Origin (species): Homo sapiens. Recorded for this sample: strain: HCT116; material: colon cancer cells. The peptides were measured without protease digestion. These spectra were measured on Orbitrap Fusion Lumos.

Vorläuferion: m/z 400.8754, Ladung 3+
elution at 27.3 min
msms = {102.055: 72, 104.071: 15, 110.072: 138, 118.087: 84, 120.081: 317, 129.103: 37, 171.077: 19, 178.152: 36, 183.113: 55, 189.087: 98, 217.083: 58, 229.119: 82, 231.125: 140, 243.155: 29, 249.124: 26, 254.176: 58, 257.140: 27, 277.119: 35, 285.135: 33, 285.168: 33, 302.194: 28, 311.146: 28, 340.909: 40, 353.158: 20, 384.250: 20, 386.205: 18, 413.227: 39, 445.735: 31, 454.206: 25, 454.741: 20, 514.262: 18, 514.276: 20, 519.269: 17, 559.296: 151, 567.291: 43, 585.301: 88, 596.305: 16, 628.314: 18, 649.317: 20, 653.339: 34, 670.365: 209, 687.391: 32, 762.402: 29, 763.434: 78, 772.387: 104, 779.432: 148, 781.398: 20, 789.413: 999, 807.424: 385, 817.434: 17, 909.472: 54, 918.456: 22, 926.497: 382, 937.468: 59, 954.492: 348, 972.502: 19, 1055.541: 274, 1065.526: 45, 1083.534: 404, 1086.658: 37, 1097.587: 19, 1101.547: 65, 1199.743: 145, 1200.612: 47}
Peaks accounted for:
* 118.087 = y1
* 285.168 = b2
* 413.227 = b3
* 670.365 = b5
* 807.424 = b6
* 954.492 = b7
* 1083.534 = b8
* 229.119 = y2-H2O
* 653.339 = b5-NH3
* 789.413 = b6-H2O
* 937.468 = b7-NH3
* 1065.526 = b8-H2O
* 779.432 = a6
* 926.497 = a7
* 1055.541 = a8
* 1200.612 = parent
* 249.124 = int(FE-CO)
* 257.140 = int(HF-CO)
* 277.119 = int(FE)
* 285.135 = int(HF)
* 386.205 = int(QEK)
* 514.262 = int(QQEK)
* 102.055 = Imm-E
* 110.072 = Imm-H
* 120.081 = Imm-F
Leading candidate: RQQEKHFEV (confidence 99%)
Intensity explained: 71%
Cleavages seen: 6 of 8
Precursor neutral mass: 1199.604 Da
Residues whose order the peaks leave open: R1-Q2, E4-K5